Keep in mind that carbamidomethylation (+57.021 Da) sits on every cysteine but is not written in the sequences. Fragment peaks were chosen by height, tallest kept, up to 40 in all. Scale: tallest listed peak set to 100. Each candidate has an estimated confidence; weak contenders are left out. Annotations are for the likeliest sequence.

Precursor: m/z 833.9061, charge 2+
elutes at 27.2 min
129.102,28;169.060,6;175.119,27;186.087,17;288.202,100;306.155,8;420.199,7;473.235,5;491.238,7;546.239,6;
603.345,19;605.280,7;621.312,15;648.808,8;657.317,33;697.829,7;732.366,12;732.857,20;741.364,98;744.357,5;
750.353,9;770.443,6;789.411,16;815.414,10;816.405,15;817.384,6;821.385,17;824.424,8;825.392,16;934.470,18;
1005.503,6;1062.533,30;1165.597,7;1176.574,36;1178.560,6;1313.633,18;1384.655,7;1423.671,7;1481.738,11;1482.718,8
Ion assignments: b2-NH3 = 169.060, y1 = 175.119, b2 = 186.087, internal PAH = 306.155, internal PAHN = 420.199, b5 = 491.238, b6 = 605.280, y5 = 621.312, y12-NH3++ = 648.808, y12++ = 657.317, y14-H2O++ = 732.366, y14-NH3++ = 732.857, y14++ = 741.364, y6 = 750.353, y7 = 821.385, precursor-NH3++ = 825.392, y8 = 934.470, y9 = 1005.503, y10 = 1062.533, y11 = 1176.574, y12 = 1313.633, y13 = 1384.655, y14 = 1481.738
First choice: GQPAHNGALAEGFQNR (confidence 99%)
Modified residues: none; Molecular formula: C70H107N25O23; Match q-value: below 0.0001

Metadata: Derived from Nasonia vitripennis. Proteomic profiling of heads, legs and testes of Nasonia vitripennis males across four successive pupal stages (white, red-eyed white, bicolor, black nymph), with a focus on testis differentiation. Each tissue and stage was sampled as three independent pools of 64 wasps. The digest was prepared with trypsin. Instrument for these spectra: Q Exactive HF.